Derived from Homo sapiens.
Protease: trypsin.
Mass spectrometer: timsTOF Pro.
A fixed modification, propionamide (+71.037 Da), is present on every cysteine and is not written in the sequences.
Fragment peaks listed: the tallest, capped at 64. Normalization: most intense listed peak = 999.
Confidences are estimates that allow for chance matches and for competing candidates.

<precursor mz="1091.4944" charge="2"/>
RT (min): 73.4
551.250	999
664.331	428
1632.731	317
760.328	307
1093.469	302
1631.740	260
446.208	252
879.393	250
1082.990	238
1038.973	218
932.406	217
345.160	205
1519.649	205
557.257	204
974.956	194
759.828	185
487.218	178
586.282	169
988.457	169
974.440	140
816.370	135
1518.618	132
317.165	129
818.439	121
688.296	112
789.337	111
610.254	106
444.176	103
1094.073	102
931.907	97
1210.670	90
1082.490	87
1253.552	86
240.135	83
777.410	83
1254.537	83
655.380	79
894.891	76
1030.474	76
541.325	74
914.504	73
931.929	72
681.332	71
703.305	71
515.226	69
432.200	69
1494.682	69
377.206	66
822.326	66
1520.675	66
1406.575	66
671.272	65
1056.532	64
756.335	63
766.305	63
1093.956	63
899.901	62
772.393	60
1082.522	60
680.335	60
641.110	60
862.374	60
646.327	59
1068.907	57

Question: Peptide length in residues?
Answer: 19 residues in total.

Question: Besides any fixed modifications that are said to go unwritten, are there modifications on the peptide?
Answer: No, nothing to report.

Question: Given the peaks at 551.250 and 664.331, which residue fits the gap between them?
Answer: A residue mass of 113.084, that of leucine or isoleucine (L/I), matches the observed gap of 113.081.

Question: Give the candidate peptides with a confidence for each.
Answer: ADQELMTYSHDNIICGITS, probability 0.99

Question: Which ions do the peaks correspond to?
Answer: y4 (377.206); y5 (551.250); y6 (664.331); y7 (777.410); y13 (1494.682); b4 (444.176); b5 (557.257); b6 (688.296); b7 (789.337); b13++ (759.828); b14 (1631.740); b14++ (816.370); b16++ (931.907); b17++ (988.457); b18++ (1038.973); y6-H2O (646.327); b6-NH3 (671.272); b15-NH3++ (894.891); b18-NH3++ (1030.474); precursor-H2O++ (1082.490); precursor-NH3++ (1082.990); internal ICG (345.160); internal CGIT (446.208); b13++ isotope (760.328); b14 isotope (1632.731)

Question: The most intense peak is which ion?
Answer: Identity of m/z 551.250: y5 - the last 5 residues (CGITS), charge 1+.